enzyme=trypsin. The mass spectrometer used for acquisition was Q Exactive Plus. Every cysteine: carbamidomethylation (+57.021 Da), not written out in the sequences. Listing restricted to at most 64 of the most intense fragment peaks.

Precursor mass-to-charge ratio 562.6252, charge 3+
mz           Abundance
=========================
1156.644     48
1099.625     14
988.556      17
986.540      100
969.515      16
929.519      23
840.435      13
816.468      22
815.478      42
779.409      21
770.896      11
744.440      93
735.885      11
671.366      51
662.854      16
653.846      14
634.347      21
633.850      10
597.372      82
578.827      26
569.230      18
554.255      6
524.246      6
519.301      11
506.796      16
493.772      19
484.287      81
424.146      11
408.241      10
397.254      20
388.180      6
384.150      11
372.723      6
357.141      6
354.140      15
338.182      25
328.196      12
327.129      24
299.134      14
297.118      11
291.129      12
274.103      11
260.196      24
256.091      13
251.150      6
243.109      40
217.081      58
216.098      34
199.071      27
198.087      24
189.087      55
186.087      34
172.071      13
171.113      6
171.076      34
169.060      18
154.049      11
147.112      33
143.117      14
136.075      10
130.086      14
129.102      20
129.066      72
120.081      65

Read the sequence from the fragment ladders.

A precursor at m/z 562.6252 with charge 3+ means a neutral mass of 1684.854 Da.

The y ions, taken from the C-terminus, build up from water plus a proton (19.018):
y1 147.112: +128.094 = K
y2 260.196: +113.084 = L/I
y3 397.254: +137.058 = H
y4 484.287: +87.033 = S
y5 597.372: +113.085 = L/I
y6 744.440: +147.068 = F
y7 815.478: +71.038 = A
y8 929.519: +114.041 = N
y9 986.540: +57.021 = G
y10 1099.625: +113.085 = L/I
y11 1156.644: +57.019 = G
From the final y ion to the full peptide (MH+): 529.22 = an open gap

b ladder, read from the N-terminal end, beginning with a proton (1.007):
b ion 129.066: +128.059 = a mass that would fit Q, or A + G
b ion 216.098: +87.032 = S

Joining the ladders at b 216.098 and y 1156.644: 314.13 = a mass that would fit Q + W

The steps fix {128.059}S{314.13}GLGNAFLSHLK, where a mass stands for residues that they leave open. Any L could be I.

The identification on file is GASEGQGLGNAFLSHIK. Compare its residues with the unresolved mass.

GA accounts for the 128.059 gap (calc. 128.059).
EGQ accounts for the 314.13 gap (calc. 314.123).
Peptide mass: 1684.853 Da (calculated).

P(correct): 0.99
Peak identities:
147.112: y1 +K
260.196: y2 +I
397.254: y3 +H
484.287: y4 +S
597.372: y5 +L
744.440: y6 +F
372.723: y6++
815.478: y7 +A
408.241: y7++
929.519: y8 +N
986.540: y9 +G
493.772: y9++
1099.625: y10 +L
1156.644: y11 +G
578.827: y11++
671.366: y13++ +GQ
735.885: y14++ +E
779.409: y15++ +S
129.066: b2 +GA
216.098: b3 +S
129.102: y1-H2O
130.086: y1-NH3
969.515: y9-NH3
633.850: y12-H2O++
634.347: y12-NH3++
662.854: y13-NH3++
770.896: y15-NH3++
198.087: b3-H2O
327.129: b4-H2O
384.150: b5-H2O
569.230: b7-H2O
143.117: internal GL-CO
171.113: internal GL
172.071: internal GN
186.087: internal GQ
189.087: internal SE-CO
199.071: internal SE-H2O
217.081: internal SE
243.109: internal GQG
251.150: internal HI
256.091: internal SEG-H2O
274.103: internal SEG
338.182: internal LSH
120.081: immonium F